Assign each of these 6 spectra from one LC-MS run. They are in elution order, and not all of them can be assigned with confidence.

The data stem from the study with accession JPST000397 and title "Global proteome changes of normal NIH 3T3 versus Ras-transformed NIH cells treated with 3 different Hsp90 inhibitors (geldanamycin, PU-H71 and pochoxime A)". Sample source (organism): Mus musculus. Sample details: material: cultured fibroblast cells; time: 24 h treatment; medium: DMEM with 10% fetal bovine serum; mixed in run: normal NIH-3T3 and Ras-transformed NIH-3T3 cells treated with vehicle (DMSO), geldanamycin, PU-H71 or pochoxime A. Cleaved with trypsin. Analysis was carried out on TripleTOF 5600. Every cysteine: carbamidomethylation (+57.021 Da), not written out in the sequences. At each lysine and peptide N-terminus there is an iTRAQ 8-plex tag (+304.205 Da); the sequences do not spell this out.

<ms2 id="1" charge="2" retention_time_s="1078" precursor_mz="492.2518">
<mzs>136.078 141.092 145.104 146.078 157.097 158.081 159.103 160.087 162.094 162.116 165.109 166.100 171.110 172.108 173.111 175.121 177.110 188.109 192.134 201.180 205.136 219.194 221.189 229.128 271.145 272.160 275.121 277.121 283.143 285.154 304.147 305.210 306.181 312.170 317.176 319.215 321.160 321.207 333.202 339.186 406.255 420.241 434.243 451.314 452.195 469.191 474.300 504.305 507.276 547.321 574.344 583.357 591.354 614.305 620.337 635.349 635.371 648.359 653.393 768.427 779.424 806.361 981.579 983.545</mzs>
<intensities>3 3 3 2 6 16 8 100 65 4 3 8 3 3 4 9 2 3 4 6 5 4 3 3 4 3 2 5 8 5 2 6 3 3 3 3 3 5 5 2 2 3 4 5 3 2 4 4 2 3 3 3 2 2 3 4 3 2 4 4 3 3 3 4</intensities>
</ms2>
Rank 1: unknown

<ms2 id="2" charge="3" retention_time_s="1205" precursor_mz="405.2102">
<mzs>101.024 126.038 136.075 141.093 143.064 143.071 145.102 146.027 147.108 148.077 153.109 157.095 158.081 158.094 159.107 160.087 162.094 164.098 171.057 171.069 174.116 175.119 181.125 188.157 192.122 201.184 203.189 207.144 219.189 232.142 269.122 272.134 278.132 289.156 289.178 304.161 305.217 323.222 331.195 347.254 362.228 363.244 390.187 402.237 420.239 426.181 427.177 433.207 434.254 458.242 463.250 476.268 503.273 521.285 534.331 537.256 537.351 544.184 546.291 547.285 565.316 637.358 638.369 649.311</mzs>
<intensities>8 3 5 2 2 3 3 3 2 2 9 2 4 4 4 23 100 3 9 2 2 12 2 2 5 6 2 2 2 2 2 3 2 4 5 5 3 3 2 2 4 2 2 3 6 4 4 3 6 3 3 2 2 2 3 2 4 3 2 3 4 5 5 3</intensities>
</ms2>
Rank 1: unknown

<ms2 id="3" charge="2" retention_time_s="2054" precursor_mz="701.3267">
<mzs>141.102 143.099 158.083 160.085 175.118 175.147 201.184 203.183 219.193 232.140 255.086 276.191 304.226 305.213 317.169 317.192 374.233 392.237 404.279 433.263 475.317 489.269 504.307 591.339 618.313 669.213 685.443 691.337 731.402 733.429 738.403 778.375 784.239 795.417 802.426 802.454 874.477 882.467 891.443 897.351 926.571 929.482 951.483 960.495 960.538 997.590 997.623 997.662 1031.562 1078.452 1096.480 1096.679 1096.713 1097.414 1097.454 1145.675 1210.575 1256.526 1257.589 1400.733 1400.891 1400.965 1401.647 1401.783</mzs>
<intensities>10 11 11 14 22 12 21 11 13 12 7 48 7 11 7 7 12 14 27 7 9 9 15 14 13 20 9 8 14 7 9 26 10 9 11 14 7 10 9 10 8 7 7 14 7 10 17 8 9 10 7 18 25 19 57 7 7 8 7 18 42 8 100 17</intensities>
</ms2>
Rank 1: no reliable match

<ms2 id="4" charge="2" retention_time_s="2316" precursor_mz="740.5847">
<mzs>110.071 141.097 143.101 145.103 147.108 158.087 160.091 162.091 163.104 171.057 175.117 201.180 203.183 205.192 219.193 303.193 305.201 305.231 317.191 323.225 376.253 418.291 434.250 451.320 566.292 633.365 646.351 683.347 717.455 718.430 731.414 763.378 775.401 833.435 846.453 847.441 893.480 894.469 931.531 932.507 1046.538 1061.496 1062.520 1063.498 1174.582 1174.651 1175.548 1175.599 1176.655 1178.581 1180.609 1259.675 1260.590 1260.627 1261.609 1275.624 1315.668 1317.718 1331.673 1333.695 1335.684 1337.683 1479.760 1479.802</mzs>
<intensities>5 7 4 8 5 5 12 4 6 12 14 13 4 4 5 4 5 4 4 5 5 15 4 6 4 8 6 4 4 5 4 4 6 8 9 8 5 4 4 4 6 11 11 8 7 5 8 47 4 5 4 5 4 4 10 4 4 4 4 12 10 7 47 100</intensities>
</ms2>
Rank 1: unassigned

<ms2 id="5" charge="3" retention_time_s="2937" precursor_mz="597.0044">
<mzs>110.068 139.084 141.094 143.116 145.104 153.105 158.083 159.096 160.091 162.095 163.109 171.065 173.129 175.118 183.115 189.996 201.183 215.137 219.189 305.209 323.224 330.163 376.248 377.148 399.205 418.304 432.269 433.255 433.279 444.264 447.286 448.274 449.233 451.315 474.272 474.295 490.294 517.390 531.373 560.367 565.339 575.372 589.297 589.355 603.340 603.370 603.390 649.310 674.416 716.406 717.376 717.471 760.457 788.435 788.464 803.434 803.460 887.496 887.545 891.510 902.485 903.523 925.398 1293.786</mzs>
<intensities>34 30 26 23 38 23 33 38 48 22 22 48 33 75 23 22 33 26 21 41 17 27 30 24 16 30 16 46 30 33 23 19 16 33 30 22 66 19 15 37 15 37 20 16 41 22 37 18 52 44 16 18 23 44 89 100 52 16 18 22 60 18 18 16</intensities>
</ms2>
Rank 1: QGLANVVSLEWLR
Confidence in the match: likely, 70%
Next best: something else - long shot, 30%
Peak assignments: 175.118 [y1]; 433.279 [b1]; 490.294 [b2]; 575.372 [a3]; 603.370 [b3]; 674.416 [b4]; 716.406 [y5]; 760.457 [a5]; 788.464 [b5]; 803.434 [y6]

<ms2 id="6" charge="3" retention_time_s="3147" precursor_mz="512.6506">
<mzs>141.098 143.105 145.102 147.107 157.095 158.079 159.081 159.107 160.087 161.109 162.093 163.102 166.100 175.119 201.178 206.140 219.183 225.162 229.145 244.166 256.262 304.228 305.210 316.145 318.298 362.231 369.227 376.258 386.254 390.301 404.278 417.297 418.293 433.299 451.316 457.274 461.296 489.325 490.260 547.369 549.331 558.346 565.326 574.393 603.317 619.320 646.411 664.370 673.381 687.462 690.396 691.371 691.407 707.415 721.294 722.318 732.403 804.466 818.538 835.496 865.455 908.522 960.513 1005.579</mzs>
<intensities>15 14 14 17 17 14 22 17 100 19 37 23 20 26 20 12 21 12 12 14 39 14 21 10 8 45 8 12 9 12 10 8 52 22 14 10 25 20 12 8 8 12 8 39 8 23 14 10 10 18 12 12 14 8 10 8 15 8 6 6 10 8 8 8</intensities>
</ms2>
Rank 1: unidentified